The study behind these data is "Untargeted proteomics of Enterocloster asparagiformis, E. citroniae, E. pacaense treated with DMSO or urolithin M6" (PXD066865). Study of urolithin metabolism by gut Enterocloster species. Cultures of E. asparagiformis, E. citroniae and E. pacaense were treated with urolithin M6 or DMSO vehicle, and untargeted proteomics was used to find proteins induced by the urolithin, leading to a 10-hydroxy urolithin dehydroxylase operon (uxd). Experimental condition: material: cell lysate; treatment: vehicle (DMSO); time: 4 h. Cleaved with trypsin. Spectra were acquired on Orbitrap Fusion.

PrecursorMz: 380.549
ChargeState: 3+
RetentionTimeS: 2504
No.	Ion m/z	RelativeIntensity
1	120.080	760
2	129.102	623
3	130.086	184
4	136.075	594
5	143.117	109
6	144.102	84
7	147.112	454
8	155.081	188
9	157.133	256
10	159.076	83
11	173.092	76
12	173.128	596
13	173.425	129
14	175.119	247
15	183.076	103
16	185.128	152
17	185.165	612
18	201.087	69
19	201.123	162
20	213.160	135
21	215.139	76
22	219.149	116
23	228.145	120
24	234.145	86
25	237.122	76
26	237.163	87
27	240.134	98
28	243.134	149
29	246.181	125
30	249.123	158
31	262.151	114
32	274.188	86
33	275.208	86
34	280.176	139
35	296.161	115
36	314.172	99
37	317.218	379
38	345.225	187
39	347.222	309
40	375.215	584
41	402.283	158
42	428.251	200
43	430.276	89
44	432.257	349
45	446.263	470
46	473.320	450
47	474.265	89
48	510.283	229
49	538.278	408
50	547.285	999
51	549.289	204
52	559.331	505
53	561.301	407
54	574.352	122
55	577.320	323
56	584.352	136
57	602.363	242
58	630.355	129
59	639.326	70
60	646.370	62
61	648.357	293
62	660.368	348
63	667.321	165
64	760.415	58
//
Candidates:
1. RAFYEAVRK, 0.99
Modifications: none; Formula: C52H82N16O13; Protein: FAD binding domain in molybdopterin dehydrogenase (CLOSTASPAR_04235, C0D4P0); Measured neutral mass: 1138.625 Da; Order taken from the database: R1-A2, V7-R8
Assigned peaks: 120.080 is imm F; 129.102 is y1-H2O; 130.086 is y1-NH3; 136.075 is imm Y; 147.112 is y1; 228.145 is b2; 237.163 is y4++; 347.222 is a3; 375.215 is b3; 402.283 is y3; 473.320 is y4; 510.283 is a4; 538.278 is b4; 584.352 is y5-H2O; 602.363 is y5; 639.326 is a5; 667.321 is b5